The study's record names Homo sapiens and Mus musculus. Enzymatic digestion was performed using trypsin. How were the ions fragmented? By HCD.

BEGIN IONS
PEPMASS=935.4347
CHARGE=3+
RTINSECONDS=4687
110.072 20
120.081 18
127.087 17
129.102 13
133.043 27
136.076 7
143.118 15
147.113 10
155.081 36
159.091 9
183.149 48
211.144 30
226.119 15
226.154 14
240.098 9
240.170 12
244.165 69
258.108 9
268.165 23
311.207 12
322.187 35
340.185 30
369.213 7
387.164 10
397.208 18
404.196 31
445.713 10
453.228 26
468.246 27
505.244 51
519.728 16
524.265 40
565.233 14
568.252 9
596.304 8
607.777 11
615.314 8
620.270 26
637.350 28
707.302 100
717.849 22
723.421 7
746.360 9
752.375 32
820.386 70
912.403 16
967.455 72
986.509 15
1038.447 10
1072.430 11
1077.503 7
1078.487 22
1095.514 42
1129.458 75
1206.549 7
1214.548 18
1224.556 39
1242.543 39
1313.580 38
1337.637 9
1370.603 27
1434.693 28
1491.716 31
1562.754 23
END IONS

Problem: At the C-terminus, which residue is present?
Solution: Lysine [K].

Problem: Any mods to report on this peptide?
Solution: Yes. Modification(s): carbamidomethylation on C8, carbamidomethylation on C9 and carbamidomethylation on C23.

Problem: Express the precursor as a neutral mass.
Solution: First m/z − 1.00728, then × 3: 2803.282 Da.

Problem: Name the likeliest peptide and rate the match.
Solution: AIHMALDC(+57.02)C(+57.02)GIAGPLEQFISDTC(+57.02)PK
Certainty: high, 99%

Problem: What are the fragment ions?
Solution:
- 147.113: y(1)+ +K
- 244.165: y(2)+ +P
- 404.196: y(3)+ +C(+57.02)
- 505.244: y(4)+ +T
- 620.270: y(5)+ +D
- 707.302: y(6)+ +S
- 820.386: y(7)+ +I
- 967.455: y(8)+ +F
- 1095.514: y(9)+ +Q
- 1224.556: y(10)+ +E
- 1337.637: y(11)+ +L
- 1434.693: y(12)+ +P
- 717.849: y(12)++
- 1491.716: y(13)+ +G
- 746.360: y(13)++
- 1562.754: y(14)+ +A
- 322.187: b(3)+ +AIH
- 453.228: b(4)+ +M
- 524.265: b(5)+ +A
- 637.350: b(6)+ +L
- 752.375: b(7)+ +D
- 912.403: b(8)+ +C(+57.02)
- 1072.430: b(9)+ +C(+57.02)
- 1129.458: b(10)+ +G
- 565.233: b(10)++
- 1242.543: b(11)+ +I
- 1313.580: b(12)+ +A
- 1370.603: b(13)+ +G
- 129.102: y(1)-H2O+
- 226.154: y(2)-H2O+
- 1077.503: y(9)-H2O+
- 1078.487: y(9)-NH3+
- 1206.549: y(10)-H2O+
- 1214.548: a(11)+
- 127.087: internal GP-CO
- 155.081: internal GP
- 183.149: internal PL-CO
- 211.144: internal PL
- 226.119: internal AGP
- 240.098: internal EQ-H2O
- 258.108: internal EQ
- 268.165: internal GPL
- 340.185: internal PLE
- 397.208: internal GPLE
- 468.246: internal PLEQ
- 615.314: internal PLEQF
- 110.072: Imm-H
- 120.081: Imm-F
- 133.043: Imm-C(cam)

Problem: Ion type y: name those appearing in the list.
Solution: y1, y2, y3, y4, y5, y6, y7, y8, y9, y10, y11, y12, y13 and y14.

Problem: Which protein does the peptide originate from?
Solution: CD9 antigen (Cd9, P40240, Mus musculus), residues 143 to 167.